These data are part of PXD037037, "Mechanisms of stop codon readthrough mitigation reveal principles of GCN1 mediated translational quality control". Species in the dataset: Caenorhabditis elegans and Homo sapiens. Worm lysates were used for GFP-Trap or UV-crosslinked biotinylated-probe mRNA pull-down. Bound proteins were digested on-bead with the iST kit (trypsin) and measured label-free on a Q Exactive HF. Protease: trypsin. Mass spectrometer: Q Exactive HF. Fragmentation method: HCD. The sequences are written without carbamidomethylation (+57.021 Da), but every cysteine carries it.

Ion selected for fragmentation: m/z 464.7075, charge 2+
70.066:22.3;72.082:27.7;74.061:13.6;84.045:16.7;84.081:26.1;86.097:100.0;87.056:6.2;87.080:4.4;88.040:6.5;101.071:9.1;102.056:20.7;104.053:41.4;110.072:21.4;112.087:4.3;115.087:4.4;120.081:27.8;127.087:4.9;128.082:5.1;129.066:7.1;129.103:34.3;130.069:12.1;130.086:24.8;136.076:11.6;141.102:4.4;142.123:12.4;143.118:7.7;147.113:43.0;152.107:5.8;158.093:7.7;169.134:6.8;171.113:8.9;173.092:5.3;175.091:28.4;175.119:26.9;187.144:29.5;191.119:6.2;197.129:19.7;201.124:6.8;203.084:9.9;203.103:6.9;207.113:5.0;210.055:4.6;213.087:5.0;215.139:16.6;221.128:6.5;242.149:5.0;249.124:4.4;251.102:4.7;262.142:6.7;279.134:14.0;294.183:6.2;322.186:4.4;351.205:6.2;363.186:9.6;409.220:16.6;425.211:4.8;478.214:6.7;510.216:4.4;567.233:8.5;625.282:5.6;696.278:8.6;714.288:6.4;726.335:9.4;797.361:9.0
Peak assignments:
147.113,y1 +K
262.142,y2 +D
363.186,y3 +T
478.214,y4 +D
625.282,y5 +F
726.335,y6 +T
797.361,y7 +A
203.084,b2 +MA
129.103,y1-H2O
130.086,y1-NH3
175.091,a2
74.061,imm(T)
84.081,imm(K-NH3)
88.040,imm(D)
104.053,imm(M)
120.081,imm(F)
What it could be:
  MATFDTDK	almost certain, 99%
Mods: none
Chemical formula: C39H61N9O15S
Mass error: -0.4 ppm
Share of listed intensity explained: 35%
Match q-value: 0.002
Precursor neutral mass: 927.400 Da
Residues whose order the peaks leave open: none